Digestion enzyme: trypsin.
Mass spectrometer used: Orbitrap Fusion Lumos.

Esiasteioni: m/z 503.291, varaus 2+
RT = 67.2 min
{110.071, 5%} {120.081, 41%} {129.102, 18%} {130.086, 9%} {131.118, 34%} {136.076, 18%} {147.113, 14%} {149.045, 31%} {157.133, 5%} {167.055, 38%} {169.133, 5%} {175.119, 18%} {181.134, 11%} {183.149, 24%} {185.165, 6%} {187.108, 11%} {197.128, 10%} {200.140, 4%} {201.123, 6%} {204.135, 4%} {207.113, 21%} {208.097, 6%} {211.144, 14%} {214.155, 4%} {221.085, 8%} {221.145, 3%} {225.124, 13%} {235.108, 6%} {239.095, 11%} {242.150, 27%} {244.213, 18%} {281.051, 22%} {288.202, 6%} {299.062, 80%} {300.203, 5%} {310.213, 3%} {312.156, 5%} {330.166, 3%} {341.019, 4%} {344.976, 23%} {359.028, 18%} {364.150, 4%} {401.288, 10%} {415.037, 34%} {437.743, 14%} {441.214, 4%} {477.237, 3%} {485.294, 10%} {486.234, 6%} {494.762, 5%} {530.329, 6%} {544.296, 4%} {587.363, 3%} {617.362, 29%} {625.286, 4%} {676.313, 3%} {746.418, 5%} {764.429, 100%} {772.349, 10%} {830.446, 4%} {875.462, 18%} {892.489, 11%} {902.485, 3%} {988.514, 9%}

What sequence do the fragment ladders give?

In neutral form, the 2+ precursor at m/z 503.291 has a mass of 1004.567 Da.

y series, read from the C-terminus, starting from water plus a proton (19.018):
y1 175.119: +156.101 = R
y2 288.202: +113.083 = L/I
y3 401.288: +113.086 = L/I
y4 530.329: +129.041 = E
y5 617.362: +87.033 = S
y6 764.429: +147.067 = F
y7 892.489: +128.060 = Q
Delta mass, final y ion to intact peptide (MH+): 113.09 = L/I

The peptide matched here is LQFSELIR; its mass is calculated as 1004.565 Da. These steps cannot tell L from I.

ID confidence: very strong, 99%
Fragment annotation: y1 = 175.12, y2 = 288.20, y3 = 401.29, y4 = 530.33, y5 = 617.36, y6 = 764.43, y7 = 892.49, b2 = 242.15, y6-H2O = 746.42, y7-NH3 = 875.46, y7-H2O^2 = 437.74, b2-NH3 = 225.12, a2 = 214.16, int(SEL-H2O) = 312.16, int(SEL) = 330.17, int(FSE) = 364.15, int(FSEL) = 477.24, imm F = 120.08